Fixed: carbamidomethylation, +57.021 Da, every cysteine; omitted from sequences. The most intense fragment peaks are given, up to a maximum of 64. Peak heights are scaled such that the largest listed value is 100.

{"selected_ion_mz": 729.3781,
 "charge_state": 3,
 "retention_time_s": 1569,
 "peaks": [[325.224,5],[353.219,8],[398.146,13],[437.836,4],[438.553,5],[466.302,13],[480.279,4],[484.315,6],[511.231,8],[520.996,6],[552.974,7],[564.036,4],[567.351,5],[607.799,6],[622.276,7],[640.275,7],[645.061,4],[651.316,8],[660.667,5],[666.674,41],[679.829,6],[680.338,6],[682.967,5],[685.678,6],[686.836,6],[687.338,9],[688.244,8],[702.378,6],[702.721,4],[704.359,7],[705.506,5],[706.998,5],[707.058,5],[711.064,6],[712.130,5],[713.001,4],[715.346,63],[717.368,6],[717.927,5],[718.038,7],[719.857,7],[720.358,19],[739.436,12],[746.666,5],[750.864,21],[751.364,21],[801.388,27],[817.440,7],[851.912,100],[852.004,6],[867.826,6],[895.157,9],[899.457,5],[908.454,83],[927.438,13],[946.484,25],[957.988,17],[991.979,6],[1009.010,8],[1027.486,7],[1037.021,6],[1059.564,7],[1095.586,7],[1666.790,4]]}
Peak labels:
y11(2+) 607.799
y12(2+) +S 651.316
y13(2+) +A 686.836
y14(2+) +G 715.346
y15(2+) +A 750.864
y16(2+) +T 801.388
y17(2+) +T 851.912
y18(2+) +I 908.454
y19(2+) +V 957.988
y21(2+) +GT 1037.021
b5 484.315
y18-18(2+) 899.457
b4-18 353.219
b5-18 466.302
b6-18 567.351
b8-18 739.436
y13(2+) 13C 687.338
y15(2+) 13C 751.364
Likeliest peptide: LGTVITTAGASGGVTYKPM(ox)MSK, uncertain, 50%; else LGTVITTAGASGGVTYKPMM(ox)SK, uncertain, 40%

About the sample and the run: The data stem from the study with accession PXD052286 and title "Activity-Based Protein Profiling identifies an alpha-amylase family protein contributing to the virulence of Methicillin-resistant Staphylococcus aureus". Species of origin: Staphylococcus aureus. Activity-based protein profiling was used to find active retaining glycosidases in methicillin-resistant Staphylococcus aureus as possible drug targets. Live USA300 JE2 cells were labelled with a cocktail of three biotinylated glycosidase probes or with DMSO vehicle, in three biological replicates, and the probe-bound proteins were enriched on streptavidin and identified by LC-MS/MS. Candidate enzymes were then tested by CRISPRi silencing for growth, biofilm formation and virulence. The sample: strain: USA300 JE2; material: cells; medium: tryptic soy agar with 100 mM MgCl2; time: 24 h growth; extract: streptavidin enrichment of probe-labelled proteins. Enzyme: trypsin. Recorded with CID fragmentation (instrument: LTQ Orbitrap).